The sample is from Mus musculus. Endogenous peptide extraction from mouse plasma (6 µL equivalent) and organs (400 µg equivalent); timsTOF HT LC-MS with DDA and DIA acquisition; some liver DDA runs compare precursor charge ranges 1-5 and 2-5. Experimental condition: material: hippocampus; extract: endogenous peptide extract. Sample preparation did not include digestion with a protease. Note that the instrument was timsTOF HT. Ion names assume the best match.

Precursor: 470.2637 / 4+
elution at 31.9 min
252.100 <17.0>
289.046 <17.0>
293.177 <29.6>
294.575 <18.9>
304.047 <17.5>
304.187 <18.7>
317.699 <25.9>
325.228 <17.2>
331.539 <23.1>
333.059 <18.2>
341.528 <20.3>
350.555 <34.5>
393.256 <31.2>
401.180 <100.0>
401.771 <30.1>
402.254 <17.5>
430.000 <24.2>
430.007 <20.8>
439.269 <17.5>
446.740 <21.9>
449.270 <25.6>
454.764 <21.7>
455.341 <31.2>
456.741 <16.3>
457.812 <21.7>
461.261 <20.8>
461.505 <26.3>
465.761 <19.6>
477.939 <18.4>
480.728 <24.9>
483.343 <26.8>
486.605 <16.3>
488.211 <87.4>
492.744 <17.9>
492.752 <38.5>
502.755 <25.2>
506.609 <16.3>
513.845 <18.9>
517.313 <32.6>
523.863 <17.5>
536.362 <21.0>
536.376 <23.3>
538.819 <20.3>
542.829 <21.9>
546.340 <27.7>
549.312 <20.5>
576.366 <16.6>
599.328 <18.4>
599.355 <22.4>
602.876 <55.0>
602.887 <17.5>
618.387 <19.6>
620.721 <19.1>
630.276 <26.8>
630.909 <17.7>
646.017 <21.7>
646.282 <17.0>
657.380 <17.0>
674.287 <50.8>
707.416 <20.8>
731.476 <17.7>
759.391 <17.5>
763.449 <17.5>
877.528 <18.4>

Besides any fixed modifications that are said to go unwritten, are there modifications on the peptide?
No, nothing to report.

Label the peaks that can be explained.
401.180  b3
402.254  y10^3+
465.761  prec-18^4+
483.343  internal-VRKV
488.211  b4
492.752  b8-18^2+
506.609  b12^3+
517.313  y4
546.340  y9^2+
549.312  b13^3+
599.355  y5-17
602.876  y10^2+
674.287  b5
763.449  y6

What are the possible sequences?
REDSWLKSLFVRKVD
Certainty: secure
Lower-ranked matches: -

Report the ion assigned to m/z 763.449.
The peak at m/z 763.449 belongs to y6, i.e. the last 6 residues (FVRKVD), charge 1+.

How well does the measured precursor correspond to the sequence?
theoretical_mz=470.2613; error=+5.2 ppm.